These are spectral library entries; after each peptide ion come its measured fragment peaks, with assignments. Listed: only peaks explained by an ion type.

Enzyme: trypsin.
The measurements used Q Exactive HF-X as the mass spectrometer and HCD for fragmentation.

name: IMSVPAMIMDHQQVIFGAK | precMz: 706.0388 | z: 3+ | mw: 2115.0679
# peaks
120.083 | 1.00 imm. F
843.440 | 0.60 y15^2+
217.140 | 0.50 a2
245.135 | 0.27 b2
314.157 | 0.24 b3-H2O
147.115 | 0.18 y1
300.141 | 0.15 int. PAM
332.169 | 0.13 b3
422.246 | 0.13 y4
275.175 | 0.12 y3
413.228 | 0.12 b4-H2O
936.493 | 0.11 y17^2+
129.104 | 0.10 y1-H2O
1273.653 | 0.09 y11
130.088 | 0.07 y1-NH3
1142.607 | 0.07 y10
104.055 | 0.07 imm. M
535.337 | 0.06 y5
1027.578 | 0.05 y9
759.401 | 0.05 y13^2+
794.900 | 0.05 y14^2+
360.162 | 0.04 int. IMD
201.126 | 0.04 y2-NH3
693.870 | 0.03 y12^2+
1386.744 | 0.03 y12
Conf.: very strong, 99%

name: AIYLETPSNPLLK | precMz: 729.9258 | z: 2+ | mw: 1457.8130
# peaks
136.078 | 1.00 imm. Y
768.472 | 0.79 y7
348.197 | 0.76 b3
998.565 | 0.59 y9
869.521 | 0.56 y8
185.131 | 0.46 b2
249.163 | 0.45 int. IY-CO
157.136 | 0.40 a2
277.158 | 0.32 int. IY
1111.650 | 0.28 y10
470.341 | 0.27 y4
147.115 | 0.20 y1
129.104 | 0.19 y1-H2O
980.553 | 0.16 y9-H2O
406.203 | 0.14 int. YLE
1274.717 | 0.13 y11
461.284 | 0.10 b4
243.137 | 0.10 int. LE
260.200 | 0.09 y2
628.854 | 0.07 y11-H2O^2+
433.288 | 0.07 a4
562.334 | 0.07 a5
130.088 | 0.06 y1-NH3
211.147 | 0.06 int. PL
215.142 | 0.06 int. LE-CO
384.740 | 0.05 y7^2+
509.280 | 0.05 int. PSNPL
507.250 | 0.05 int. YLET
344.187 | 0.05 int. LET
183.152 | 0.04 int. PL-CO
590.328 | 0.04 b5
102.057 | 0.04 imm. E
547.321 | 0.04 y10-H2O^2+
721.410 | 0.04 prec-NH3^2+
584.384 | 0.04 y5
Conf.: very strong, 99%

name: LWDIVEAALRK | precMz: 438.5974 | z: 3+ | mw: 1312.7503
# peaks
687.424 | 1.00 y6
201.126 | 0.91 int. DI-CO
558.380 | 0.73 y5
786.494 | 0.72 y7
229.121 | 0.65 int. DI
507.808 | 0.50 y9^2+
272.180 | 0.47 a2
415.204 | 0.46 b3
302.118 | 0.45 int. WD
487.342 | 0.40 y4
159.094 | 0.39 imm. W
393.751 | 0.32 y7^2+
600.847 | 0.25 y10^2+
416.304 | 0.19 y3
300.176 | 0.19 b2
450.293 | 0.16 y8^2+
899.581 | 0.15 y8
328.190 | 0.13 int. DIV
102.057 | 0.13 imm. E
335.210 | 0.13 y6-H2O^2+
1014.607 | 0.13 y9
592.338 | 0.12 y10-NH3^2+
185.167 | 0.11 int. IV-CO
669.408 | 0.10 y6-H2O
279.693 | 0.09 y5^2+
147.115 | 0.08 y1
213.163 | 0.08 int. IV
344.215 | 0.08 y6^2+
303.219 | 0.07 y2
129.104 | 0.05 y1-H2O
514.272 | 0.05 int. WDIV
244.174 | 0.04 y4^2+
457.234 | 0.04 int. DIVE
130.088 | 0.04 y1-NH3
412.269 | 0.03 int. AALR
274.120 | 0.03 int. WD-CO
Conf.: very strong, 99%

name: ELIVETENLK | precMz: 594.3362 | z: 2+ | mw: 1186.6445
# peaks
832.452 | 1.00 y7
215.142 | 0.93 a2
733.383 | 0.91 y6
243.137 | 0.88 b2
604.341 | 0.41 y5
945.538 | 0.39 y8
338.212 | 0.26 b3-H2O
356.222 | 0.17 b3
225.127 | 0.16 b2-H2O
374.245 | 0.16 y3
715.379 | 0.16 y6-H2O
147.115 | 0.11 y1
229.121 | 0.11 int. VE
228.138 | 0.10 int. NL
129.104 | 0.10 y1-H2O
503.291 | 0.08 y4
102.057 | 0.07 a1
201.126 | 0.06 int. VE-CO
357.218 | 0.06 y3-NH3
345.143 | 0.06 int. TEN
716.352 | 0.05 y6-NH3
814.436 | 0.05 y7-H2O
260.200 | 0.05 y2
437.283 | 0.04 b4-H2O
199.183 | 0.04 int. LI-CO
130.088 | 0.04 y1-NH3
407.723 | 0.03 y7-H2O^2+
474.188 | 0.03 int. ETEN
458.229 | 0.03 int. TENL
342.133 | 0.03 int. ETE-H2O
815.427 | 0.03 y7-NH3
485.280 | 0.03 y4-H2O
244.096 | 0.03 int. EN
796.426 | 0.03 b7-H2O
360.145 | 0.02 int. ETE
227.178 | 0.02 int. LI
416.732 | 0.02 y7^2+
Conf.: very strong, 99%